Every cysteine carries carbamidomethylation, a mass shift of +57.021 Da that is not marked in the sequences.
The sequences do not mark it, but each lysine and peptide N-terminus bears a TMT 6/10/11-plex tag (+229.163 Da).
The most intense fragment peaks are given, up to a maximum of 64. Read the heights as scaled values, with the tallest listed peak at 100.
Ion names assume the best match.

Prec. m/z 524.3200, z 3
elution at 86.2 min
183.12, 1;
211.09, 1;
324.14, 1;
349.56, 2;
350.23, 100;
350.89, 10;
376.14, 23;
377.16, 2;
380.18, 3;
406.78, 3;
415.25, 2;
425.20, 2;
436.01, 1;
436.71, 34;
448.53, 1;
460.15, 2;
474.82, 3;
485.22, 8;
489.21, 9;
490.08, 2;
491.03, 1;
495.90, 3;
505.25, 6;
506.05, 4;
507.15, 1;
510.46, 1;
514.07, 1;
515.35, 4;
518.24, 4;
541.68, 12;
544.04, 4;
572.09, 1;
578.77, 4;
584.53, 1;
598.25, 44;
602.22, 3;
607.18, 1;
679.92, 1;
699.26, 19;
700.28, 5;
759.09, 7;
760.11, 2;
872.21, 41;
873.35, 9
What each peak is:
* 376.14 = y1 +K
* 489.21 = y2 +L
* 602.22 = y3 +I
* 699.26 = y4 +P
* 350.23 = y4²⁺
* 406.78 = y5²⁺ +L
* 460.15 = b2 +DN(+0.98)
* 759.09 = b5 +GEL
* 380.18 = b5²⁺
* 872.21 = b6 +L
* 436.71 = b6²⁺
* 485.22 = b7²⁺ +P
* 541.68 = b8²⁺ +I
* 598.25 = b9²⁺ +L
* 518.24 = prec-H2O³⁺
* 377.16 = y1 iso1
* 490.08 = y2 iso1
* 700.28 = y4 iso1
* 760.11 = b5 iso1
* 873.35 = b6 iso1
Rank 1: DN(+0.98)GELLPILK
Estimated confidence: 95%
Molecular formula: C66[13C]8H125N13[15N]2O21; Theoretical neutral mass: 1569.9384 Da; Cleavages seen: 6 of 9; Species: Mus musculus; Order not fixed by the main ion series: D1-N2, G3-L5

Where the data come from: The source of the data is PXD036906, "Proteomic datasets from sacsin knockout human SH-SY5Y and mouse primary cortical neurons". Taxon: Mus musculus. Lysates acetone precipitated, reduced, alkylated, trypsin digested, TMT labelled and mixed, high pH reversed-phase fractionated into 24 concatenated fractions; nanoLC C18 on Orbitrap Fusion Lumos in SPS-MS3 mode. The proteins underwent trypsin digestion. Ion dissociation was performed by CID. Low-resolution MS/MS; allow 0.5 m/z on fragment masses.